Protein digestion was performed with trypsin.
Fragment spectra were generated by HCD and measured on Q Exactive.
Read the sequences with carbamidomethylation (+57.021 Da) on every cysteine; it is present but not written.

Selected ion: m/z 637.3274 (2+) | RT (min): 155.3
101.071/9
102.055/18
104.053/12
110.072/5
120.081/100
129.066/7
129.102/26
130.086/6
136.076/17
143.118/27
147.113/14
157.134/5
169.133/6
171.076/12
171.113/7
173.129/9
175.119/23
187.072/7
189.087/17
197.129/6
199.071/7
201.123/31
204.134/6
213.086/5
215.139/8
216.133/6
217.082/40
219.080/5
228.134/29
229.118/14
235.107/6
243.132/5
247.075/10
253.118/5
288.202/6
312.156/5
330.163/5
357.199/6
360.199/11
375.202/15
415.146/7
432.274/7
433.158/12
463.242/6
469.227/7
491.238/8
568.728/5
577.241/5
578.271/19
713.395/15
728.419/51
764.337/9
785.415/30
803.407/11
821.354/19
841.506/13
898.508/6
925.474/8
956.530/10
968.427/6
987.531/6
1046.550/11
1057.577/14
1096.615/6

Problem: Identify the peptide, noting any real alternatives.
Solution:
* TDTDLPEELLK, 0.99

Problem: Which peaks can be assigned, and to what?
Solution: 102.055 immonium E | 129.102 y1-H2O | 130.086 y1-NH3 | 147.113 y1 | 189.087 a2 | 199.071 b2-H2O | 217.082 b2 | 312.156 internal-TDL-H2O | 330.163 internal-TDL | 415.146 b4-H2O | 433.158 b4 | 469.227 internal-LPEE | 728.419 y6 | 841.506 y7 | 956.530 y8 | 1057.577 y9

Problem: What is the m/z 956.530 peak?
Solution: mz=956.530; ion=y8; description=the last 8 residues (DLPEELLK), charge 1+